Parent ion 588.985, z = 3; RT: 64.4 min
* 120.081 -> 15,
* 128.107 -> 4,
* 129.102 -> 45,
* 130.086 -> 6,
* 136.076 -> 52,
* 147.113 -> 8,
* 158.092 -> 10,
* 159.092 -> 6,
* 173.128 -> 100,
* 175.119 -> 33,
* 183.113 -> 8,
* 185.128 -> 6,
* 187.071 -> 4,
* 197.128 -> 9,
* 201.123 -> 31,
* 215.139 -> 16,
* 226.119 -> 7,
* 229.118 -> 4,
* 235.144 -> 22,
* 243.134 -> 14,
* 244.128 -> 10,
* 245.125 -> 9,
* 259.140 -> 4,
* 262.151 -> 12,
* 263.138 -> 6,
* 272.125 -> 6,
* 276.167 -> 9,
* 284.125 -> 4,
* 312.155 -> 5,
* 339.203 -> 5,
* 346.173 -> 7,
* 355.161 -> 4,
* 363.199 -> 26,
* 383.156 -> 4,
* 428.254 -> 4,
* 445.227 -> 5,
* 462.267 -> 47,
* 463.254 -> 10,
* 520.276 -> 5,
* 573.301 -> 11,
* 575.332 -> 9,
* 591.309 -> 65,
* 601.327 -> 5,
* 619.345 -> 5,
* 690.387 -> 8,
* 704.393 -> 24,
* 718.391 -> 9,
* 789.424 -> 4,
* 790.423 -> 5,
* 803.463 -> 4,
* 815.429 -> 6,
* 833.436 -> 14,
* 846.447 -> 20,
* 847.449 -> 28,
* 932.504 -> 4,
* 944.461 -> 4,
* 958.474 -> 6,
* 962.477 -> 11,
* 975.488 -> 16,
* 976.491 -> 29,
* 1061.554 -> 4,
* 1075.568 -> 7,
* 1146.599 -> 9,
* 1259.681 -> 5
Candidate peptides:
1) VYDKLALEEIEVTSR, confident, 99%
Mods: none
Molecular formula: C78H129N19O27
Theoretical neutral mass: 1763.9305 Da
Bonds covered: 12 of 14
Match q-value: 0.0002
Taxon: Treponema denticola
Measured neutral mass: 1763.933 Da
Residues whose order the peaks leave open: V1-Y2, D3-K4
Peak annotations:
136.08  Imm-Y
158.09  y1-NH3
173.13  int VT-CO
175.12  y1
183.11  int VT-H2O
185.13  int LA
201.12  int VT
215.14  int LE-CO
229.12  int EV
235.14  a2
243.13  int LE
244.13  int DK
245.13  b2-H2O
262.15  y2
263.14  b2
346.17  y3-NH3
363.20  y3
428.25  int DKLA
462.27  y4
520.28  int YDKL
573.30  y5-H2O
591.31  y5
601.33  b5-H2O
619.35  b5
690.39  b6
704.39  y6
803.46  b7
815.43  y7-H2O
833.44  y7
932.50  b8
944.46  y8-H2O
962.48  y8
1061.55  b9
1075.57  y9
1146.60  y10
1259.68  y11

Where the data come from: Taxon: Treponema denticola ATCC 35405. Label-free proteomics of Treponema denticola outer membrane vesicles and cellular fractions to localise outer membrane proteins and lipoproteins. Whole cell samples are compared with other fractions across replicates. Sample details: strain: ATCC 35405. Digestion of the proteins employed trypsin. The instrument used was Q Exactive.